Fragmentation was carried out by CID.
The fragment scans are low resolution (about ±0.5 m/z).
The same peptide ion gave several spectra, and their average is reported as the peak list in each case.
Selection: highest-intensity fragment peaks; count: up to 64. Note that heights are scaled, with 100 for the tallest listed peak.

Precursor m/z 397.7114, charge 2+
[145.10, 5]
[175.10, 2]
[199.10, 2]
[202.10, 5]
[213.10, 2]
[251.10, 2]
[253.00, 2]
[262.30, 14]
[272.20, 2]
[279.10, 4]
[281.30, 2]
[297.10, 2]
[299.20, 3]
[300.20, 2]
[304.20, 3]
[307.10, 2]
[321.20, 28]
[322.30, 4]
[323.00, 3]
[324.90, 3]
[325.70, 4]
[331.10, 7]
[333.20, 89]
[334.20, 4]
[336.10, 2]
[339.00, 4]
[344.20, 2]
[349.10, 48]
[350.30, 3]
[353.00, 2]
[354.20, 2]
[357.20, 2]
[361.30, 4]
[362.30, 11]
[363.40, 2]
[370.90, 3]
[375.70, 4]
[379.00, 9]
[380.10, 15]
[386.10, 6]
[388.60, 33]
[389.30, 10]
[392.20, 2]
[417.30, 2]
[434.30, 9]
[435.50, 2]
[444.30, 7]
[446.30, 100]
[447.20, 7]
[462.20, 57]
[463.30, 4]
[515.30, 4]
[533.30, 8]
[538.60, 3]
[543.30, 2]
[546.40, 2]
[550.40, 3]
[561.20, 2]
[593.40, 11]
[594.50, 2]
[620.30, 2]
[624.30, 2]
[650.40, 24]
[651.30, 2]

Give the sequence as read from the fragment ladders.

Precursor m/z = 397.7114, charge = 2+, neutral mass = 793.408 Da.

y fragments, read from the C-terminus, starting with one water and one proton (19.018):
y1 175.10: +156.08 = R
y2 262.30: +87.20 = S
y3 333.20: +70.90 = A
y4 446.30: +113.10 = L/I
y5 593.40: +147.10 = F
y6 650.40: +57.00 = G
Last y -> MH+ (whole peptide): 144.02 = maybe G + S; order not shown

b-ion ladder, read starting at the N-terminus, from a single proton (1.007):
b2 145.10: +144.09 = maybe G + S; order not shown
b3 202.10: +57.00 = G
b4 349.10: +147.00 = F
b5 462.20: +113.10 = L/I
b6 533.30: +71.10 = A
b7 620.30: +87.00 = S
What remains between the final b ion and the whole peptide (MH+, less water)? 156.10 = R

From these steps alone: (144.09 Da)GFLASR. Each L may be isoleucine.

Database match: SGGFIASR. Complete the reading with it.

SG accounts for the 144.09 gap (calc. 144.053).
Its calculated mass is 793.408 Da, and the precursor gives 793.408.

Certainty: 99%
Assigned peaks:
b_2	145.10
y_1	175.10
b_3	202.10
y_2	262.30
a_4	321.20
b_4-H2O	331.10
y_3	333.20
b_4	349.10
b_4 M+1	350.30
prec-H2O++	388.60
a_5	434.30
b_5-H2O	444.30
y_4	446.30
y_4 M+1	447.20
b_5	462.20
b_5 M+1	463.30
b_6-H2O	515.30
b_6	533.30
y_5	593.40
y_5 M+1	594.50
b_7	620.30
y_6	650.40
y_6 M+1	651.30